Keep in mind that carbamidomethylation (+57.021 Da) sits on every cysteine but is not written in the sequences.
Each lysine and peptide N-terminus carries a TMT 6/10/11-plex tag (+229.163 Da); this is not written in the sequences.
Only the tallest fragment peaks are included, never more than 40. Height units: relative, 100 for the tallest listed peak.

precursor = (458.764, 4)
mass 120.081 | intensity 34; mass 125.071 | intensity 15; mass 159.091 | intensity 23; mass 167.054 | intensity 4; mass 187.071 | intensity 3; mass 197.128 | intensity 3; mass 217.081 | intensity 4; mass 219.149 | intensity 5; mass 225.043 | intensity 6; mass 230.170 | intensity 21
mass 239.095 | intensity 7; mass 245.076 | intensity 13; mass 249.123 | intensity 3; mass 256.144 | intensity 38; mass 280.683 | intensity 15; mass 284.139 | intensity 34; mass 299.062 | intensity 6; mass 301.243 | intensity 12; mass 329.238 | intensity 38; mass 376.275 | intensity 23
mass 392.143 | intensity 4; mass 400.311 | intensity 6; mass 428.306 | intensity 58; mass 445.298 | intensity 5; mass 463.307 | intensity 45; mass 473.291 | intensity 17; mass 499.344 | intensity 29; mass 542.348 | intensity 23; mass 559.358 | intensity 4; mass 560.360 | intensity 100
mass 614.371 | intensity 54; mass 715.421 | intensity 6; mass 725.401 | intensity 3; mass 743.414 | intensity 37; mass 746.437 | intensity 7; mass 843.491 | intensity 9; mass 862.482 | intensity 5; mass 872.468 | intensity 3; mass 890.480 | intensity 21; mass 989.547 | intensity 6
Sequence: VVADEFVPWPSK
Confidence: almost certain, 99%
Elemental formula: C82[13C]8H136N16[15N]2O22
Measured neutral mass: 1831.027 Da
Order not shown by the fragments: none
Peak annotations: {"120.081": "immonium F", "159.091": "immonium W", "187.071": "internal AD", "197.128": "internal VP", "217.081": "internal DE-CO", "230.170": "tag ion", "245.076": "internal DE", "256.144": "internal PW-CO", "280.683": "y3^2", "284.139": "internal PW", "301.243": "a1", "329.238": "b1", "376.275": "y1", "392.143": "internal DEF", "400.311": "a2", "428.306": "b2", "445.298": "y2-H2O", "463.307": "y2", "499.344": "b3", "542.348": "y3-H2O", "560.360": "y3", "614.371": "b4", "715.421": "a5", "725.401": "b5-H2O", "743.414": "b5", "746.437": "y4", "843.491": "y5", "862.482": "a6", "872.468": "b6-H2O", "890.480": "b6", "989.547": "b7"}

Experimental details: In terms of species, the sample is from Arabidopsis thaliana. The sample: material: seedling. Proteins were subjected to digestion with trypsin. Tandem mass spectra were obtained on Q Exactive by means of HCD fragmentation.